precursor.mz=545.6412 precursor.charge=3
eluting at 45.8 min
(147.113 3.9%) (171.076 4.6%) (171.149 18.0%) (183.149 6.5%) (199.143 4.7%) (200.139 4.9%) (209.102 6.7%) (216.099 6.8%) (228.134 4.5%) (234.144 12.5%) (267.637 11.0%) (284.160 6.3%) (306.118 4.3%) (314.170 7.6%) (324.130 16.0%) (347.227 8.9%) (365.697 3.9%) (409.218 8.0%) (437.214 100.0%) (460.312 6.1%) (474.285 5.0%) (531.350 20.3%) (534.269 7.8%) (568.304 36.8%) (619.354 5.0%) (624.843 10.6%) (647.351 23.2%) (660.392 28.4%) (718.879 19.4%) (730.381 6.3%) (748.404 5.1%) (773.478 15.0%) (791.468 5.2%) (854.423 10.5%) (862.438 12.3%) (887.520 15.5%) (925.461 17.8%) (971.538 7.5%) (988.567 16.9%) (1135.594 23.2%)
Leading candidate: HADIPITNLEALLSK - 0.99
Modified residues: none | Elemental formula: C73H123N19O23 | Precursor mass error: -1.3 ppm | Explained intensity: 69% | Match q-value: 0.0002 | Residues the ladder does not order: H1-A2
Assigned peaks: 147.11 = y1, 200.14 = NL-CO internal, 209.10 = b2, 216.10 = TN internal, 228.13 = NL internal, 234.14 = y2, 267.64 = b5++, 306.12 = b3-H2O, 314.17 = LEA internal, 324.13 = b3, 347.23 = y3, 365.70 = b7-H2O++, 409.22 = a4, 437.21 = b4, 460.31 = y4, 531.35 = y5, 534.27 = b5, 619.35 = a6, 647.35 = b6, 660.39 = y6, 730.38 = b7-H2O, 748.40 = b7, 773.48 = y7, 862.44 = b8, 887.52 = y8, 971.54 = y9-NH3, 988.57 = y9

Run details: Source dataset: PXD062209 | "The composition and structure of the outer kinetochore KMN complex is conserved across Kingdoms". The biological source of the sample is Arabidopsis thaliana. Sample conditions: material: cell suspension culture; extract: GSrhino affinity purification, on-bead digest. The protease used was trypsin. These spectra were measured on Q Exactive.